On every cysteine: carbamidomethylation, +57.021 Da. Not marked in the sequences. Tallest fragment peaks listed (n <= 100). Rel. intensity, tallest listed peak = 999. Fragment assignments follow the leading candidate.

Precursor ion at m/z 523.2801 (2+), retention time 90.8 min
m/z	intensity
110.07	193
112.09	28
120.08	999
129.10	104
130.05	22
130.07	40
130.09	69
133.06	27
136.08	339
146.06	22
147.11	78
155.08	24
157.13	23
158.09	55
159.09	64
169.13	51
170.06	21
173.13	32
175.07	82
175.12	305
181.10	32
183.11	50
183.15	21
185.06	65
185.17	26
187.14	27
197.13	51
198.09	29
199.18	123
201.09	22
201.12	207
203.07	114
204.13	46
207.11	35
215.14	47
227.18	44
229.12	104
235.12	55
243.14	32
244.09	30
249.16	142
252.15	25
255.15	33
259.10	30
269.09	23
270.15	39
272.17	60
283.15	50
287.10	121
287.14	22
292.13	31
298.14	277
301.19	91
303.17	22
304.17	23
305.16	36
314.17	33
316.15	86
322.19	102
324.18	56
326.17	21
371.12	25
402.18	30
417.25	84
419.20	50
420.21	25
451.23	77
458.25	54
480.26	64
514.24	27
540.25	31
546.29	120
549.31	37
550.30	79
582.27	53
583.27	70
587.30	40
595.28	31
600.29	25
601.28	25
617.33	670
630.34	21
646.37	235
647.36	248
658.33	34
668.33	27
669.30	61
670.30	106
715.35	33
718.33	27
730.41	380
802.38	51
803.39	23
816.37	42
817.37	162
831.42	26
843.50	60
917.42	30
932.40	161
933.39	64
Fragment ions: 112.09 = immonium R-NH3, 158.09 = y1-NH3, 175.07 = a2, 175.12 = y1, 185.06 = b2-H2O, 203.07 = b2, 287.14 = y2-NH3, 298.14 = b3-H2O, 304.17 = y2, 314.17 = int IAE, 316.15 = b3, 417.25 = y3, 546.29 = y4, 617.33 = y5, 730.41 = y6, 843.50 = y7
Assignment: DSLIAELER
Reliability: 99%
Modified residues: none
Formula: C44H76N12O17
Calculated mass: 1044.5451 Da
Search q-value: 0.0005
Order not shown by the fragments: D1-S2

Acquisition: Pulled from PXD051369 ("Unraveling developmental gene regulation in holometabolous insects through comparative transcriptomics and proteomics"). The sample is from Bombyx mori. Conditions of this sample: material: whole animal; time: egg, freshly laid (white); stage: egg. Proteolytic enzyme: trypsin. Measured on Orbitrap Exploris 480 (HCD).